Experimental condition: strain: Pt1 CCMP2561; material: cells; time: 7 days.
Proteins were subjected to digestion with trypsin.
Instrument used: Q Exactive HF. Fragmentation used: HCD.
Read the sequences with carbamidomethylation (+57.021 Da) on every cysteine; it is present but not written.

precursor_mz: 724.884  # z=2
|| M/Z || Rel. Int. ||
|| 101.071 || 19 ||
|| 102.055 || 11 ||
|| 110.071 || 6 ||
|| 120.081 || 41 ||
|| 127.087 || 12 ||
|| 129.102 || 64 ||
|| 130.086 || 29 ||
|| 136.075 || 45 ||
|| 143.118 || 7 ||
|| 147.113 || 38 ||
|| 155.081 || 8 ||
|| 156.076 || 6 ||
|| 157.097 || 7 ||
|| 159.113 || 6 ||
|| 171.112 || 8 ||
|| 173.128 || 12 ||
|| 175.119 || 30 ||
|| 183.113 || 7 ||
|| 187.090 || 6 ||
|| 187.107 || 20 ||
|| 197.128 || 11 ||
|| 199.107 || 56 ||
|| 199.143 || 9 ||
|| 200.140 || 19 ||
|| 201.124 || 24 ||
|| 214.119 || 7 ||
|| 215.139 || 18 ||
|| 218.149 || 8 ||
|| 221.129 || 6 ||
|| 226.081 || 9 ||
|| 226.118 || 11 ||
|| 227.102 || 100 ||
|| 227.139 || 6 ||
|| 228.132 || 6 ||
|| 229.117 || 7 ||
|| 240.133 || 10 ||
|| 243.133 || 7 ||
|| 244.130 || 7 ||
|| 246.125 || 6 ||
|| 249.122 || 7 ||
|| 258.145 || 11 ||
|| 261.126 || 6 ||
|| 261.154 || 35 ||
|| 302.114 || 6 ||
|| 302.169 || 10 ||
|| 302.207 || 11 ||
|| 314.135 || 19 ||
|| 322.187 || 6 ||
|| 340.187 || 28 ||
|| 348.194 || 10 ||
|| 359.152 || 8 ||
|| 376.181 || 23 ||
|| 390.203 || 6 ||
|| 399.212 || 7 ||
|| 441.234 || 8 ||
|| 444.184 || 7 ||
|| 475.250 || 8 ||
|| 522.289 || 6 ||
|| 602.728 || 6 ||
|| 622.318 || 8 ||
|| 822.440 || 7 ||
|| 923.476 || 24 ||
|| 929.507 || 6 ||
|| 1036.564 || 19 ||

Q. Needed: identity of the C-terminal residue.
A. K (lysine).

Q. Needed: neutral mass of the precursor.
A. Neutral mass = 2 × (m/z − 1.00728) = 1447.753 Da.

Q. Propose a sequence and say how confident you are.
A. VSPEITVTFVDNK
Confidence in the match: almost certain

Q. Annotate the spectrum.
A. [(102.055, "Imm-E"), (120.081, "Imm-F"), (129.102, "y1-H2O"), (130.086, "y1-NH3"), (147.113, "y1"), (159.113, "a2"), (187.107, "b2"), (244.130, "y2-NH3"), (261.154, "y2"), (302.169, "int TVT"), (314.135, "int SPE"), (340.187, "int PEI"), (348.194, "int VTF"), (359.152, "y3-NH3"), (376.181, "y3"), (441.234, "int PEIT"), (475.250, "y4"), (622.318, "y5"), (822.440, "y7"), (923.476, "y8"), (1036.564, "y9")]